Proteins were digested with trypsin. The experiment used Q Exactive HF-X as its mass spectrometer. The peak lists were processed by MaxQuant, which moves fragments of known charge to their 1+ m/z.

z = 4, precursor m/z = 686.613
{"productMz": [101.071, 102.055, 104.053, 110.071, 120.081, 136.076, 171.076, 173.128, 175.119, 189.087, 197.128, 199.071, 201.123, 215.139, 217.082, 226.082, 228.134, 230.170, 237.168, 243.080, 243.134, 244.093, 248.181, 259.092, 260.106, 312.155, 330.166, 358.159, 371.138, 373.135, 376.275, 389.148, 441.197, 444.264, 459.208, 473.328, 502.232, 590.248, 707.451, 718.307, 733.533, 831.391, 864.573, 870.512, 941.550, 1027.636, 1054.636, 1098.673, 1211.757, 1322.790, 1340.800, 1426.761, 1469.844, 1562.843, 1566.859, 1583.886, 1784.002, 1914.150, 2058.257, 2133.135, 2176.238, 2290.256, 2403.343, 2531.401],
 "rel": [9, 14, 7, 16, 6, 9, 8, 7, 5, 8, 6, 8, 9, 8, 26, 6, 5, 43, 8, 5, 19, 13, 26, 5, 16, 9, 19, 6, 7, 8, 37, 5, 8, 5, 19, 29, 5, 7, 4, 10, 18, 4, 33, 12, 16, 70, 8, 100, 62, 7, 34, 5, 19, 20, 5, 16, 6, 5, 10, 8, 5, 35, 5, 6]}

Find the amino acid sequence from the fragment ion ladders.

Taking the precursor at m/z 686.613 with its charge of 4+, we get a neutral mass of 2742.423 Da.

y ladder, starting at 19.018 for water plus a proton, read from the C-terminus:
y1 376.275: +357.257 = K(+229.16)
y2 733.533: +357.258 = K(+229.16)
y3 864.573: +131.040 = M
y4 1027.636: +163.063 = Y
y5 1098.673: +71.037 = A
y6 1211.757: +113.084 = L/I
y7 1340.800: +129.043 = E
y8 1469.844: +129.044 = E
y9 1583.886: +114.042 = N
y11 1784.002: +200.116 = perhaps L/I + S, or T + V (order unknown)
Interval from the last y ion to the full peptide (MH+): 959.43 = residues left unassigned

The b-ion series, read from the N-terminus, with a start of 1.007 (one proton):
b2 217.082: +216.075 = perhaps D + T, or E + S (order unknown)
b3 330.166: +113.084 = L/I
b4 459.208: +129.042 = E
b5 590.248: +131.040 = M
b6 718.307: +128.059 = Q
b7 831.391: +113.084 = L/I

Across the two ladders, b 831.391 to the complement of y 1784.002: 129.04 = E

These steps get as far as [216.075 Da]LEMQLE[200.116 Da]NEELAYMK[TMT6plex]K[TMT6plex], leaving the gaps open. Read L as L or I.

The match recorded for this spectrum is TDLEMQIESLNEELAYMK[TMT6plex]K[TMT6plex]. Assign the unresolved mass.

216.075 Da is TD, whose residues add up to 216.075.
200.116 Da is SL, whose residues add up to 200.116.
The whole peptide comes to 2742.423 Da, against 2742.423 measured.

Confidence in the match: confident, 99%
Marked peaks: 101.071 -> immonium Q, 102.055 -> immonium E, 104.053 -> immonium M, 136.076 -> immonium Y, 173.128 -> int. SL-28, 189.087 -> a2, 199.071 -> b2-18, 201.123 -> int. SL, 215.139 -> int. LE-28, 217.082 -> b2, 226.082 -> int. NE-18, 228.134 -> int. LN, 230.170 -> intact tag, 243.134 -> int. LE, 244.093 -> int. NE, 259.092 -> int. EE, 260.106 -> int. MQ, 312.155 -> b3-18, 330.166 -> b3, 358.159 -> int. DLE, 371.138 -> int. EMQ-18, 373.135 -> int. NEE, 376.275 -> y1, 389.148 -> int. EMQ, 441.197 -> b4-18, 459.208 -> b4, 502.232 -> int. LEMQ, 590.248 -> b5, 718.307 -> b6, 733.533 -> y2, 831.391 -> b7, 864.573 -> y3, 1027.636 -> y4, 1098.673 -> y5, 1211.757 -> y6, 1322.790 -> y7-18, 1340.800 -> y7, 1469.844 -> y8, 1566.859 -> y9-17, 1583.886 -> y9, 1784.002 -> y11